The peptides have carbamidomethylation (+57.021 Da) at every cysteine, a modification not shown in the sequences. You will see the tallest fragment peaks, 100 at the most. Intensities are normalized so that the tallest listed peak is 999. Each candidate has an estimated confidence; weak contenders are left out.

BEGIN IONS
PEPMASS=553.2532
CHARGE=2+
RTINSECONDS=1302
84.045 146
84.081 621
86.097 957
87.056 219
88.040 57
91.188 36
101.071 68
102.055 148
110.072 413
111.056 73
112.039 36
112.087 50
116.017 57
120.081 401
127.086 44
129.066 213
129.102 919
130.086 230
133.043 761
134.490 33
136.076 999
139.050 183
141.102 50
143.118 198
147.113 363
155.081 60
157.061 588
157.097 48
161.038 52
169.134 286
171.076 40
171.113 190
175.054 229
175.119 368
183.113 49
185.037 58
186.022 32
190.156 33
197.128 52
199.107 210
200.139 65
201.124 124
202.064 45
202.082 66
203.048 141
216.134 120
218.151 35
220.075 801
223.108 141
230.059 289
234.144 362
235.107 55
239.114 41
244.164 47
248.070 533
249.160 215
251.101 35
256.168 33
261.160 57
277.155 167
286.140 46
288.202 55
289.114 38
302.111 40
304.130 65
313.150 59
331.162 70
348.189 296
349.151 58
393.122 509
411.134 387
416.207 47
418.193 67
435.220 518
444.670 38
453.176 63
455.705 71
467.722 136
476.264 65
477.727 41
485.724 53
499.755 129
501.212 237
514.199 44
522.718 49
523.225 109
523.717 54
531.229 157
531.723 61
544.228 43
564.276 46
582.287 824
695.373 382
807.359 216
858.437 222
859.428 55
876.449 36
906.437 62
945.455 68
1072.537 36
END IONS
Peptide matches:
* CSYIFSNSK, confident
PTMs: only the fixed ones; Molecular formula: C48H72N12O16S; Calculated mass: 1104.4910 Da; Error: +0.8 ppm; Intensity explained: 63%; Order not fixed by the main ion series: C1-S2
Matched peaks: 136.076 (immonium Y); 86.097 (immonium L/I); 129.102 (y1-H2O); 582.287 (y5); 220.075 (a2); 133.043 (a1); 84.081 (immonium K-NH3); 248.070 (b2); 435.220 (y4); 393.122 (b3-H2O); 120.081 (immonium F); 411.134 (b3); 695.373 (y6); 147.113 (y1); 234.144 (y2); 348.189 (y3); 230.059 (b2-H2O); 130.086 (y1-NH3); 858.437 (y7); 87.056 (immonium N); 249.160 (int(YI-CO)); 277.155 (int(YI)); 223.108 (int(SY-CO)); 216.134 (y2-H2O); 331.162 (y3-NH3); 418.193 (y4-NH3); 202.082 (int(SN)); 349.151 (int(FSN)); 261.160 (int(IF)); 235.107 (int(FS)); 564.276 (y5-H2O); 289.114 (int(SNS)); 251.101 (int(SY))

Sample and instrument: The sample comes from Homo sapiens. Recorded for this sample: material: lung tissue; clinical group: lung squamous cell carcinoma tumor; method: label-free LC-MS/MS, Q Exactive, basic reversed-phase fractionation; fraction: bRPLC fraction 02. Ion dissociation was performed by HCD.